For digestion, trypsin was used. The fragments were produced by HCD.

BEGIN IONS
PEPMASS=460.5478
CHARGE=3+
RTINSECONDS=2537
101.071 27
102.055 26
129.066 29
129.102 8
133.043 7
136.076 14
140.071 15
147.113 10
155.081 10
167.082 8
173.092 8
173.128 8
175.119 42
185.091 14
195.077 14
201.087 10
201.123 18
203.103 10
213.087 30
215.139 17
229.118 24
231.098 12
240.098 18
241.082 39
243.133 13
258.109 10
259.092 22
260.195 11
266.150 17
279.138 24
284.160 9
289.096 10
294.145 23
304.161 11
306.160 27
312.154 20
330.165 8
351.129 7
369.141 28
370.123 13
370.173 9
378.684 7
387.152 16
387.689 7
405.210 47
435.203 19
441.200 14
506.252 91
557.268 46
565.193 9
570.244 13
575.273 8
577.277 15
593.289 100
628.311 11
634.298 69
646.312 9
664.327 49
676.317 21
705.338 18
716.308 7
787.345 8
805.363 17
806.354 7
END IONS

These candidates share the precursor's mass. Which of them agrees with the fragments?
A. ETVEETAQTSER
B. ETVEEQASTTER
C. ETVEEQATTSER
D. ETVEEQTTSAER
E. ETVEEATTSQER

The answer is B, ETVEEQASTTER.

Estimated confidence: confident, 99%
Assignments: {"imm(Q)": 101.07, "a1": 102.06, "y1": 175.12, "a2": 203.10, "b2-18": 213.09, "b2": 231.10, "y2": 304.16, "b3-18": 312.15, "b3": 330.17, "EEQ-18 internal": 369.14, "EEQ internal": 387.15, "y7-18^2": 387.69, "y3": 405.21, "b4-18": 441.20, "y4": 506.25, "b5-18": 570.24, "y10^2": 575.27, "y5": 593.29, "y6-18": 646.31, "y6": 664.33, "b6": 716.31, "b7": 787.35}